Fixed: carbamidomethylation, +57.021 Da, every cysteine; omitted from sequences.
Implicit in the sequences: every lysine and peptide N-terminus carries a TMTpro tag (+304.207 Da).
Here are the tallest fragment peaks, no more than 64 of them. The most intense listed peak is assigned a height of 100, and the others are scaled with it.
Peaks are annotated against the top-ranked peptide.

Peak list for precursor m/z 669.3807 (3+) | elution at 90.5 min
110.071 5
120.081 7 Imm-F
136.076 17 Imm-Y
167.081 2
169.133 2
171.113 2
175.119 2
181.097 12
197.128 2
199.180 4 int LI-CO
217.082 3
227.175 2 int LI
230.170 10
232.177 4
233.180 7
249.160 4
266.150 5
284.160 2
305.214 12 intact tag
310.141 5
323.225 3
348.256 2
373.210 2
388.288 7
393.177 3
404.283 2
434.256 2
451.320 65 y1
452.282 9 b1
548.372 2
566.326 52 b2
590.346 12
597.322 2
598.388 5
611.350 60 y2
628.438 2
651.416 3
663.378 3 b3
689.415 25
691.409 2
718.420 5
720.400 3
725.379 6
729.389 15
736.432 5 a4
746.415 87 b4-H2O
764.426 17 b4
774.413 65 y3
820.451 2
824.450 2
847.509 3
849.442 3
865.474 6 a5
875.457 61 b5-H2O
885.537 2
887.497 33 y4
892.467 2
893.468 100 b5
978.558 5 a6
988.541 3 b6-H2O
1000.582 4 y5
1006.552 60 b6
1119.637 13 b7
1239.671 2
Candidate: FNPTELIIYCK [0.99]
Error: -0.0 ppm
Intensity explained: 79%
Bonds covered: 10 of 10
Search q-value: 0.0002
Organism: Rattus norvegicus

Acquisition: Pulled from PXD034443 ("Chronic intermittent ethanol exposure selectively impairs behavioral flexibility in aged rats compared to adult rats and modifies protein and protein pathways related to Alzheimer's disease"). Derived from Rattus norvegicus. The digest was prepared with trypsin. What were the spectra measured on? Q Exactive HF.